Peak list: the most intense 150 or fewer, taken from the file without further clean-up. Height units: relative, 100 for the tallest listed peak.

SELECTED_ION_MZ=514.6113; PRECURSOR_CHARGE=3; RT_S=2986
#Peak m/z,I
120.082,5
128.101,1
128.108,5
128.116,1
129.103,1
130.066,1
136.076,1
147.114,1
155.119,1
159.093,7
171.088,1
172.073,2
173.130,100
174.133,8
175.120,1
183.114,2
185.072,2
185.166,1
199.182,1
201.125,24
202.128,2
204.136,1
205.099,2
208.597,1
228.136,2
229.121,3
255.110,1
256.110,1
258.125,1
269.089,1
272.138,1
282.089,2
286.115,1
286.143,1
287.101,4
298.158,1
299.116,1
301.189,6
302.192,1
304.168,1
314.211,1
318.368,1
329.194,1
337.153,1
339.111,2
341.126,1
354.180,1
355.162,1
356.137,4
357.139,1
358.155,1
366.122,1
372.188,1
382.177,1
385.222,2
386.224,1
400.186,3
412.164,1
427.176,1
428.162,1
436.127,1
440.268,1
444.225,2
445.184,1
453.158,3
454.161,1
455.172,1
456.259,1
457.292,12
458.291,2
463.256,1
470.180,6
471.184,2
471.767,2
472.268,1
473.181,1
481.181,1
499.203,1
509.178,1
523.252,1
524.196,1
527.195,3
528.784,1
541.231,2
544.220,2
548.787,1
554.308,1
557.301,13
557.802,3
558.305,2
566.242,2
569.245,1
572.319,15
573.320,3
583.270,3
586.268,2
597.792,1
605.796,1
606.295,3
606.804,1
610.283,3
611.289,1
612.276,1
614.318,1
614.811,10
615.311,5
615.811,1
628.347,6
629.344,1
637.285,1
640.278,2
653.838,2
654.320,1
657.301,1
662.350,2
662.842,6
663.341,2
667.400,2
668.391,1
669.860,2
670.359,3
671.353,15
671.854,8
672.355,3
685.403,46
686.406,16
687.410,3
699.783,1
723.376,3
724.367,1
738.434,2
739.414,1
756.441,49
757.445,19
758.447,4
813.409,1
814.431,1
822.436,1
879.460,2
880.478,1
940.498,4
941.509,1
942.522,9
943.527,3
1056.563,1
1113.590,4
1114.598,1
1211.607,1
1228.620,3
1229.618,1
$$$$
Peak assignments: 129.103: y1-H2O, 147.114: y1, 159.093: Imm-W, 172.073: internal-GN, 173.130: a2, 174.133: a2 13C, 183.114: b2-H2O, 201.125: b2, 202.128: b2 13C, 204.136: y2, 229.121: internal-IN(+0.98), 258.125: internal-WA, 272.138: internal-DR, 286.143: internal-IN(+0.98)G, 287.101: internal-N(+0.98)GN, 301.189: y3, 302.192: y3 13C, 314.211: b3, 358.155: internal-GNW, 385.222: internal-IDR, 386.224: internal-IDR 13C, 400.186: internal-IN(+0.98)GN, 440.268: y4-NH3, 456.259: internal-AIDR, 457.292: y4, 458.291: y4 13C, 463.256: y8-NH3++, 471.767: y8++, 472.268: y8++ 13C, 473.181: internal-N(+0.98)GNW, 528.784: y9++, 548.787: y10-NH3++, 554.308: y5-H2O, 557.301: y10++, 557.802: y10++ 13C, 558.305: y10++ 13C2, 572.319: y5, 573.320: y5 13C, 606.295: y11-NH3++, 614.811: y11++, 615.311: y11++ 13C, 615.811: y11++ 13C2, 662.350: y12-H2O++, 662.842: y12-NH3++, 663.341: y12-NH3++ 13C, 667.400: y6-H2O, 671.353: y12++, 671.854: y12++ 13C, 672.355: y12++ 13C2, 685.403: y6, 686.406: y6 13C, 687.410: y6 13C2, 738.434: y7-H2O, 739.414: y7-NH3, 756.441: y7, 757.445: y7 13C, 758.447: y7 13C2, 942.522: y8, 943.527: y8 13C, 1056.563: y9, 1113.590: y10, 1114.598: y10 13C, 1228.620: y11, 1229.618: y11 13C
Best hit: SIIN(+0.98)GNWAIDRPGK (prob. 99%)
PTMs: deamidation on N4; Formula: C68H108N20O21; Share of listed intensity explained: 79%; Backbone bonds with an ion: 12 of 13; Taxon: Homo sapiens

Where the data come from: Taxonomy: Homo sapiens. Proteolytic enzyme: trypsin. Frag. method: HCD.